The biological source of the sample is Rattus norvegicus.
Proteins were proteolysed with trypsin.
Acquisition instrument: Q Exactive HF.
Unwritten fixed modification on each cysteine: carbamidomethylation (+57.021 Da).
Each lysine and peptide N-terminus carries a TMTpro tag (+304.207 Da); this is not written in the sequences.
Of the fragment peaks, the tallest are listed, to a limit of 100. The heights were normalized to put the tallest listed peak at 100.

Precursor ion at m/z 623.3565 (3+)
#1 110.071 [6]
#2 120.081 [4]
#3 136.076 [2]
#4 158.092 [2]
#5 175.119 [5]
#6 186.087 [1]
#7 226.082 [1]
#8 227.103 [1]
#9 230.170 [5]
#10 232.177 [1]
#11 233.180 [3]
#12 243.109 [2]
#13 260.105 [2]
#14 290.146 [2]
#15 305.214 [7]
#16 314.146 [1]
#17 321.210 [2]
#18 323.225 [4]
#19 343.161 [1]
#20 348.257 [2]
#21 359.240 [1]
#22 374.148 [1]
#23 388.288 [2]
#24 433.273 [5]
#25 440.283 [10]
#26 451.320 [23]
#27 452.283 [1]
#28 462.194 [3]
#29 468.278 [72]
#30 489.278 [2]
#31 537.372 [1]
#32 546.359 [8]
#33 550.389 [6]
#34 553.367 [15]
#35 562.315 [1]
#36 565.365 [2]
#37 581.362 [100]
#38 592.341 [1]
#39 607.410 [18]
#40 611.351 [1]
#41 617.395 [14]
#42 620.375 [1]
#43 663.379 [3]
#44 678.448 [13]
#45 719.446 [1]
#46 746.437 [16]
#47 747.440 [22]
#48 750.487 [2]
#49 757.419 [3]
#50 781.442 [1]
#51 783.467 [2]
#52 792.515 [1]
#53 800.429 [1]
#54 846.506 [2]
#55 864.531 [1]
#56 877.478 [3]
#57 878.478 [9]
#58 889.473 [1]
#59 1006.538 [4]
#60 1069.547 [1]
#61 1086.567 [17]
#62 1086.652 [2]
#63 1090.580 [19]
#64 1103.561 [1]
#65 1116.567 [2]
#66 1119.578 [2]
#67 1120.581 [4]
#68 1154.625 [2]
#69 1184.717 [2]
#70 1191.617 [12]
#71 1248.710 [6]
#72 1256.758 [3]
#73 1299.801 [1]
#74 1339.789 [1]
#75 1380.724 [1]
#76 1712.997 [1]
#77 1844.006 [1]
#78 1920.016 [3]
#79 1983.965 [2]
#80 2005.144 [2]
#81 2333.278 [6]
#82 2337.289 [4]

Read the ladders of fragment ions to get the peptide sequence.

Since the precursor at m/z 623.3565 has charge 3+, its neutral mass is 1867.048 Da.

y ions read from the C-terminal end; the starting point is water plus a proton (19.018):
y1 451.320: +432.302 = K(+304.21)
y2 550.389: +99.069 = V
y3 607.410: +57.021 = G
y4 678.448: +71.038 = A
Beyond the last y ion, up to the whole peptide (MH+): 1189.61 = an unresolved gap

Start at 1.007 (a proton) and follow the b series from the N-terminus:
b1 433.273: +432.266 = Q with the terminal +304.21
b2 546.359: +113.086 = L/I
b3 617.395: +71.036 = A
b4 746.437: +129.042 = E
b5 877.478: +131.041 = M
b7 1119.578: +242.100 = a gap that may be N + Q (this step gives no order)

Joining the ladders at b 1119.578 and y 678.448: 71.04 = A

Reading, N- to C-terminus: QLAEM{242.100}AAGVK (unresolved stretches are given as masses). L stands for leucine or isoleucine, which have the same mass.

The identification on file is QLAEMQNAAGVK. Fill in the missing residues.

242.100 = QN (calculated 242.102)
Whole peptide: calculated 1867.048 Da, measured 1867.048.

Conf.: almost certain, 99%
Fragment matches:
tag ion	305.214
int QNA	314.146
int MQN	374.148
b1	433.273
y1	451.320
b2	546.359
y2	550.389
y3	607.410
b3	617.395
y4	678.448
b4	746.437
y6-NH3	846.506
b5	877.478
b7	1119.578